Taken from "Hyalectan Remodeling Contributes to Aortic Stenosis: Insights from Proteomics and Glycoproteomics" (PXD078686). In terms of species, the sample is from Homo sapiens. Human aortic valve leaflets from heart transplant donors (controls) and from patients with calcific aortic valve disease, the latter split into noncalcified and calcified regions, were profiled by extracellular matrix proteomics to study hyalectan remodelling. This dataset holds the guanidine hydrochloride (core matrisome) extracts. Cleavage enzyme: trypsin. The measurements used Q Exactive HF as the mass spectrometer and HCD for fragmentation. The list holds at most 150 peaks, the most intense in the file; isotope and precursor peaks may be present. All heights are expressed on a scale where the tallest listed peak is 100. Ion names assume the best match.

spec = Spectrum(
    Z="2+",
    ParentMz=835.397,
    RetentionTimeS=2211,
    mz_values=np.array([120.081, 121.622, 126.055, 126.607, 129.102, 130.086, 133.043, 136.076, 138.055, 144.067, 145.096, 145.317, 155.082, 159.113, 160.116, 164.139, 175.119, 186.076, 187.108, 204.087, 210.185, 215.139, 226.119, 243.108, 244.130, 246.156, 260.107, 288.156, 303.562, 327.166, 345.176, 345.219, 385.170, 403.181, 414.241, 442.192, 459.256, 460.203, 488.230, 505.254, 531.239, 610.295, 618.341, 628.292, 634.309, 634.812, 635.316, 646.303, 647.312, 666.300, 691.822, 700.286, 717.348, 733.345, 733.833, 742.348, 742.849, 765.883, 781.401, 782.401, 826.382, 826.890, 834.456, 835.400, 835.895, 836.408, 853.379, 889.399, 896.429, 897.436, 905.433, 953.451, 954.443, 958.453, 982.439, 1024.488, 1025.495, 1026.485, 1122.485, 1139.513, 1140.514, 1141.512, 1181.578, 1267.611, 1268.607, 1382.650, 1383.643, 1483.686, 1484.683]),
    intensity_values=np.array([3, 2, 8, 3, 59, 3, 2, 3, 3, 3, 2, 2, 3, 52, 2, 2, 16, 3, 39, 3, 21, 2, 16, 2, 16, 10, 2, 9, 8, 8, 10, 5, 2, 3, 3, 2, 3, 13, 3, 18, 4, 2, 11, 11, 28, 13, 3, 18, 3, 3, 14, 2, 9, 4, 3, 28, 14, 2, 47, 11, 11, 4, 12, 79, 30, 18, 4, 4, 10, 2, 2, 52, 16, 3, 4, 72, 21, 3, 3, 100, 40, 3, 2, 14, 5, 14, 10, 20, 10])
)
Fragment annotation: 175.119 -> y1 +R | 246.156 -> y2 +A | 345.219 -> y3 +V | 505.254 -> y4 +C(cam) | 618.341 -> y5 +L | 781.401 -> y6 +Y | 896.429 -> y7 +D | 953.451 -> y8 +G | 1024.488 -> y9 +A | 1139.513 -> y10 +D | 1267.611 -> y11 +K | 634.309 -> y11^2+ | 1382.650 -> y12 +D | 691.822 -> y12^2+ | 1483.686 -> y13 +T | 742.348 -> y13^2+ | 187.108 -> b2 +SV | 288.156 -> b3 +T | 403.181 -> b4 +D | 646.303 -> b6 +KD | 717.348 -> b7 +A | 889.399 -> b9 +GD | 488.230 -> y4-NH3 | 1122.485 -> y10-NH3 | 733.345 -> y13-H2O^2+ | 733.833 -> y13-NH3^2+ | 385.170 -> b4-H2O | 628.292 -> b6-H2O | 159.113 -> a2 | 826.382 -> parent-H2O^2+ | 835.400 -> parent^2+ | 244.130 -> internal-DK | 260.107 -> internal-C(cam)V | 327.166 -> internal-TDK-H2O | 345.176 -> internal-TDK | 460.203 -> internal-TDKD | 133.043 -> C(cam) immonium | 136.076 -> Y immonium | 160.116 -> a2 isotope | 634.812 -> y11^2+ isotope | 635.316 -> y11^2+ 2nd isotope | 647.312 -> b6 isotope | 742.849 -> y13^2+ isotope | 782.401 -> y6 isotope | 826.890 -> parent-H2O^2+ isotope | 835.895 -> parent^2+ isotope | 897.436 -> y7 isotope | 1025.495 -> y9 isotope | 1140.514 -> y10 isotope | 1141.512 -> y10 2nd isotope | 1268.607 -> y11 isotope | 1383.643 -> y12 isotope | 1484.683 -> y13 isotope
First choice: SVTDKDAGDYLC(cam)VAR
Est. probability: 99%
PTMs: carbamidomethylation on C12
Monoisotopic mass: 1668.7777 Da
Backbone bonds with an ion: 13 of 14
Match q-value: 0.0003
Protein's organism: Homo sapiens
Residues the ladder does not order: S1-V2